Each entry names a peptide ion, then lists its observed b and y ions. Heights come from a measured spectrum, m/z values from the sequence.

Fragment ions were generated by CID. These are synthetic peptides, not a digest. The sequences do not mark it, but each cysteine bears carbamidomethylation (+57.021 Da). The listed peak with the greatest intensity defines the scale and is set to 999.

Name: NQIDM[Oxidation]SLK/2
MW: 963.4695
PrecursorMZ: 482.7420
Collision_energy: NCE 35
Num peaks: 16
147.113 22 y1
243.109 337 b2
260.197 13 y2
305.149 3 y5++
347.229 28 y3
356.193 146 b3
361.691 8 y6++
425.721 66 y7++
471.220 40 b4
494.264 39 y4
609.291 362 y5
618.255 15 b5
705.287 13 b6
722.375 999 y6
818.371 31 b7
850.434 4 y7

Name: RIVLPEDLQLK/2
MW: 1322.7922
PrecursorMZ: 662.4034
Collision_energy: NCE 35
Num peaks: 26
260.197 127 y2
270.192 9 b2
369.261 75 b3
373.208 3 y6++
388.255 36 y3
412.237 41 b7++
421.735 1 y7++
468.779 58 b8++
478.277 3 y8++
482.345 320 b4
501.340 557 y4
532.809 41 b9++
579.398 16 b5
584.353 11 y10++
589.351 54 b10++
616.366 107 y5
708.440 157 b6
745.409 13 y6
823.467 999 b7
842.462 165 y7
936.551 184 b8
955.546 42 y8
1054.614 20 y9
1064.610 450 b9
1167.698 51 y10
1177.694 250 b10

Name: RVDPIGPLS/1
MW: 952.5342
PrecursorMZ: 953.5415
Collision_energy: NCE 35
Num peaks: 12
316.187 8 y3
371.204 999 b3
373.208 16 y4
468.257 3 b4
486.292 4 y5
581.341 31 b5
583.345 75 y6
638.362 65 b6
698.372 11 y7
735.415 15 b7
797.440 5 y8
848.499 183 b8

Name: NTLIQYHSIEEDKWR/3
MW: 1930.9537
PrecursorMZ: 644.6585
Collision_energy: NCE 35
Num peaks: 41
181.103 1 y2++
216.098 48 b2
245.150 11 y3++
302.664 8 y4++
329.182 56 b3
361.198 20 y2
367.185 15 y5++
431.706 16 y6++
435.727 4 b7++
442.266 25 b4
479.243 4 b8++
488.248 11 y7++
489.293 52 y3
531.764 33 y8++
535.785 25 b9++
570.325 17 b5
600.294 148 y9++
600.306 148 b10++
604.320 52 y4
664.828 7 b11++
681.826 90 y10++
722.341 7 b12++
733.363 26 y5
733.388 26 b6
745.855 375 y11++
786.389 8 b13++
802.397 999 y12++
858.939 824 y13++
862.405 40 y6
870.447 9 b7
879.428 10 b14++
909.463 42 y14++
957.479 3 b8
975.489 9 y7
1062.521 15 y8
1070.563 3 b9
1199.580 8 y9
1199.605 8 b10
1328.648 3 b11
1362.644 1 y10
1443.675 2 b12

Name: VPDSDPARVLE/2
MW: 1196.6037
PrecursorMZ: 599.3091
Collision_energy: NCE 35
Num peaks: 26
197.128 19 b2
261.145 36 y2
294.179 3 y5++
312.155 35 b3
342.706 9 y6++
360.213 10 y3
399.187 25 b4
400.219 4 y7++
419.706 64 b8++
469.241 107 b9++
501.249 3 y9++
514.214 414 b5
516.314 39 y4
525.783 317 b10++
549.775 999 y10++
587.351 14 y5
611.267 2 b6
682.304 8 b7
684.404 681 y6
799.431 69 y7
838.405 50 b8
886.463 112 y8
937.474 68 b9
1001.490 139 y9
1050.558 55 b10
1098.543 32 y10

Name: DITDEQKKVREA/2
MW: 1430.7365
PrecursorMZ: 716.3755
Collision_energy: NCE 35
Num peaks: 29
219.098 5 y2
229.118 33 b2
330.166 31 b3
365.732 14 y6++
375.199 243 y3
415.698 4 b7++
429.761 20 y7++
445.193 48 b4
474.267 347 y4
494.283 147 y8++
529.280 12 b9++
551.796 128 y9++
574.235 56 b5
602.320 999 y10++
602.362 999 y5
607.330 273 b10++
658.862 697 y11++
671.852 329 b11++
702.294 63 b6
730.457 194 y6
830.389 38 b7
858.516 210 y7
958.484 122 b8
987.558 144 y8
1057.552 144 b9
1102.585 102 y9
1203.633 107 y10
1213.654 7 b10
1316.717 3 y11

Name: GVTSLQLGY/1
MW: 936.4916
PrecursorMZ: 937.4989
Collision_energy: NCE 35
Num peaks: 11
345.177 3 b4
352.187 7 y3
458.261 82 b5
480.245 149 y4
586.320 195 b6
593.329 34 y5
680.361 41 y6
699.404 999 b7
756.425 522 b8
781.409 123 y7
880.477 1 y8

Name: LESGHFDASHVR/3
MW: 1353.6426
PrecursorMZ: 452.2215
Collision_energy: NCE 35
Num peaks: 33
175.119 6 y1
206.127 11 y3++
243.134 89 b2
249.643 7 y4++
262.627 2 b5++
274.187 12 y2
285.161 53 y5++
330.166 6 b3
336.161 2 b6++
342.675 5 y6++
387.187 1 b4
393.674 3 b7++
411.246 20 y3
416.209 19 y7++
429.193 10 b8++
472.709 1 b9++
484.738 71 y8++
498.278 17 y4
513.249 51 y9++
524.246 9 b5
541.239 6 b10++
556.765 999 y10++
569.315 20 y5
590.773 4 b11++
621.286 193 y11++
671.315 1 b6
684.342 19 y6
786.342 17 b7
831.411 20 y7
857.379 2 b8
944.411 1 b9
968.470 1 y8
1081.470 1 b10

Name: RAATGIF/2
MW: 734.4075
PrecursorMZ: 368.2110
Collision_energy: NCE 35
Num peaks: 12
166.086 569 y1
228.146 2 b2
279.170 10 y2
285.672 44 b6++
299.183 5 b3
336.192 10 y3
400.230 12 b4
437.239 9 y4
457.252 28 b5
508.277 1 y5
570.336 999 b6
579.314 1 y6

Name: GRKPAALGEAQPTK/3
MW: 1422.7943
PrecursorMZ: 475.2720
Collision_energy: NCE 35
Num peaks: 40
147.113 24 y1
173.110 3 y3++
214.130 40 b2
220.142 5 b4++
237.140 2 y4++
248.160 20 y2
255.661 18 b5++
272.658 4 y5++
291.180 168 b6++
337.179 3 y6++
342.225 63 b3
345.213 244 y3
347.722 671 b7++
365.690 9 y7++
376.232 97 b8++
422.232 111 y8++
439.278 41 b4
440.754 198 b9++
473.272 1 y4
476.272 1 b10++
493.269 8 y10++
510.315 152 b5
540.301 356 b11++
541.796 41 y11++
544.309 278 y5
581.352 241 b6
588.828 37 b12++
605.843 21 y12++
639.352 107 b13++
673.352 186 y6
694.436 75 b7
730.373 999 y7
751.457 17 b8
843.457 117 y8
880.500 9 b9
914.494 19 y9
951.537 5 b10
985.531 3 y10
1079.596 16 b11
1082.584 1 y11

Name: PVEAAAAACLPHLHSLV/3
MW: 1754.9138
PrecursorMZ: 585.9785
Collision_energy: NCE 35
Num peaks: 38
197.128 120 b2
228.134 4 y4++
231.170 18 y2
318.202 12 y3
326.171 225 b3
353.206 7 y6++
397.208 130 b4
401.732 91 y7++
455.261 51 y4
458.274 25 y8++
468.245 114 b5
538.289 240 y9++
539.282 139 b6
568.345 203 y5
573.808 177 y10++
594.795 16 b12++
609.327 112 y11++
610.320 108 b7
644.845 177 y12++
651.337 23 b13++
680.364 249 y13++
681.357 78 b8
705.404 22 y6
715.882 263 y14++
719.867 131 b14++
763.383 185 b15++
780.404 999 y15++
802.457 293 y7
819.925 111 b16++
829.938 110 y16++
841.387 74 b9
915.541 54 y8
954.471 29 b10
1075.572 46 y9
1146.609 30 y10
1217.646 17 y11
1288.683 4 y12
1301.667 3 b13

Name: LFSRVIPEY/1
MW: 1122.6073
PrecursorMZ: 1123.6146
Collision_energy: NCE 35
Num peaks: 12
348.192 15 b3
408.177 64 y3
504.293 382 b4
521.261 34 y4
603.361 200 b5
620.329 2 y5
716.445 431 b6
776.430 40 y6
813.498 37 b7
863.462 75 y7
942.541 999 b8
1010.531 23 y8

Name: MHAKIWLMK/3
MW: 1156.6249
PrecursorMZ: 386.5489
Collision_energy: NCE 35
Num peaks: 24
139.580 1 y2++
147.113 48 y1
196.122 12 y3++
234.623 3 b4++
269.107 242 b2
278.153 40 y2
289.162 11 y4++
291.165 18 b5++
340.144 28 b3
345.704 35 y5++
391.237 33 y3
409.751 32 y6++
440.747 91 b7++
445.270 431 y7++
468.239 76 b4
506.267 135 b8++
513.799 999 y8++
577.317 84 y4
581.323 18 b5
690.401 80 y5
767.402 8 b6
818.496 17 y6
880.486 21 b7
889.533 8 y7

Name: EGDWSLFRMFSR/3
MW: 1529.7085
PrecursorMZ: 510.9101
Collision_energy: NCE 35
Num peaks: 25
175.119 12 y1
187.071 5 b2
205.113 10 y3++
262.151 112 y2
270.634 6 y4++
302.098 16 b3
348.684 285 y5++
409.219 161 y3
422.218 558 y6++
478.760 331 y7++
488.178 61 b4
496.235 23 b8++
522.276 999 y8++
540.260 181 y4
561.755 2 b9++
615.316 83 y9++
635.290 5 b10++
672.830 24 y10++
678.806 1 b11++
688.294 1 b6
696.361 4 y5
701.340 9 y11++
835.362 2 b7
956.513 1 y7
1122.504 1 b9